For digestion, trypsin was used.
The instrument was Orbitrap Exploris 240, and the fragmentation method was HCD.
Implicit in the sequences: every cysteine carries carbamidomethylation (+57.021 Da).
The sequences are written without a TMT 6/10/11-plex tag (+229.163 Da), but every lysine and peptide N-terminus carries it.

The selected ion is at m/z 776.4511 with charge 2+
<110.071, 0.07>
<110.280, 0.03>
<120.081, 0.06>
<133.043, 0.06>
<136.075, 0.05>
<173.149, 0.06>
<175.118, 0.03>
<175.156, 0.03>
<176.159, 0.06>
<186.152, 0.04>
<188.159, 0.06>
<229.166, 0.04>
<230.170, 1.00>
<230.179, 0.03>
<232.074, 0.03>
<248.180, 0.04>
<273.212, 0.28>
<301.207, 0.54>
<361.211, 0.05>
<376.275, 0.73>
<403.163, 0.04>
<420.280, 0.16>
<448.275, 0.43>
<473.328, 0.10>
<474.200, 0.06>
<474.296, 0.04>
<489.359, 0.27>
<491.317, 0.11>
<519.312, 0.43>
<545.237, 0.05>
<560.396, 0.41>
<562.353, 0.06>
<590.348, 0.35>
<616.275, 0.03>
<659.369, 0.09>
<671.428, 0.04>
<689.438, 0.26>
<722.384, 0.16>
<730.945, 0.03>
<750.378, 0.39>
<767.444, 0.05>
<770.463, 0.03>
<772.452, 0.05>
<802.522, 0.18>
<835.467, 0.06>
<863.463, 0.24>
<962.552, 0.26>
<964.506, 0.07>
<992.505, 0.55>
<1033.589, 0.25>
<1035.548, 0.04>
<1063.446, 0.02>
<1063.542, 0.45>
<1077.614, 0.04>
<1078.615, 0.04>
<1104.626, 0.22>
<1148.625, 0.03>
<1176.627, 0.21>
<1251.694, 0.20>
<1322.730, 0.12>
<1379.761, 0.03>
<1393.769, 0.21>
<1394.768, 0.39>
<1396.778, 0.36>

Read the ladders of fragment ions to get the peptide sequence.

The neutral mass calculated from the precursor m/z 776.4511 and charge 2+ is 1550.888 Da.

Reading the y ions from the C-terminus, with water plus a proton (19.018) as the start:
y1 376.275: +357.257 = K(+229.16)
y2 489.359: +113.084 = L/I
y3 560.396: +71.037 = A
y4 689.438: +129.042 = E
y5 802.522: +113.084 = L/I
y6 962.552: +160.030 = C(+57.02)
y7 1033.589: +71.037 = A
y8 1104.626: +71.037 = A
y9 1251.694: +147.068 = F
From the last y ion to the intact peptide (MH+): 300.20 = A with the terminal +229.16

b ions, from the N-terminus, starting at a proton (1.007):
b1 301.207: +300.200 = A with the terminal +229.16
b2 448.275: +147.068 = F
b3 519.312: +71.037 = A
b4 590.348: +71.036 = A
b5 750.378: +160.030 = C(+57.02)
b6 863.463: +113.085 = L/I
b7 992.505: +129.042 = E
b8 1063.542: +71.037 = A
b9 1176.627: +113.085 = L/I
Mass difference, last b ion to MH+ minus H2O: 357.26 = K(+229.16)

The peptide assignment is AFAACLEAIK, for which the calculated mass is 1550.890 Da. Caveat: nothing in these steps tells L from I.

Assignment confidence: 99%
Assigned peaks: 120.081 [Imm-F], 133.043 [Imm-C(cam)], 230.170 [whole tag], 232.074 [int AC], 273.212 [a_1], 301.207 [b_1], 376.275 [y_1], 403.163 [int CLE], 420.280 [a_2], 448.275 [b_2], 474.200 [int ACLE], 489.359 [y_2], 491.317 [a_3], 519.312 [b_3], 560.396 [y_3], 562.353 [a_4], 590.348 [b_4], 671.428 [y_4-H2O], 689.438 [y_4], 722.384 [a_5], 750.378 [b_5], 767.444 [precursor-H2O 2+], 802.522 [y_5], 835.467 [a_6], 863.463 [b_6], 962.552 [y_6], 964.506 [a_7], 992.505 [b_7], 1033.589 [y_7], 1035.548 [a_8], 1063.542 [b_8], 1104.626 [y_8], 1148.625 [a_9], 1176.627 [b_9], 1251.694 [y_9]